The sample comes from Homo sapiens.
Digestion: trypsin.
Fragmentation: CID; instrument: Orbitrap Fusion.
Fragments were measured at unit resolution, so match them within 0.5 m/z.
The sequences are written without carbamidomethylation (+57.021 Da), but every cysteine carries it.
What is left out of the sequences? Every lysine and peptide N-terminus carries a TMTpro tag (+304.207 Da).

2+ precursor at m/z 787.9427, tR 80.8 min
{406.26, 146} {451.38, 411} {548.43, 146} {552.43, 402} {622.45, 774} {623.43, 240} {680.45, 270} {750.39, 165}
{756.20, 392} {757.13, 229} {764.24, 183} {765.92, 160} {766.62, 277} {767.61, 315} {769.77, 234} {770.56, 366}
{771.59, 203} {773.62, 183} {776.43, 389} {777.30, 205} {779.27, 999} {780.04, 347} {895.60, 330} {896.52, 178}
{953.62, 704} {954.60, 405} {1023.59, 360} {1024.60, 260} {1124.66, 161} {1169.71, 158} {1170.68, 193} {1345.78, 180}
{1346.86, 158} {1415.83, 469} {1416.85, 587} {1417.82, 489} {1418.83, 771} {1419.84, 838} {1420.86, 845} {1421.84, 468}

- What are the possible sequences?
  1. TTDCLQTK (98%)

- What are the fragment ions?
  406.26 = b1; 451.38 = y1; 552.43 = y2; 622.45 = b3; 623.43 = b3 isotope; 680.45 = y3; 779.27 = parent-H2O 2+; 895.60 = b5; 896.52 = b5 isotope; 953.62 = y5; 954.60 = y5 isotope; 1023.59 = b6; 1024.60 = b6 isotope; 1124.66 = b7; 1169.71 = y7

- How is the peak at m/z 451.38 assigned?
  Identity of m/z 451.38: y1 - the last residue (K), charge 1+.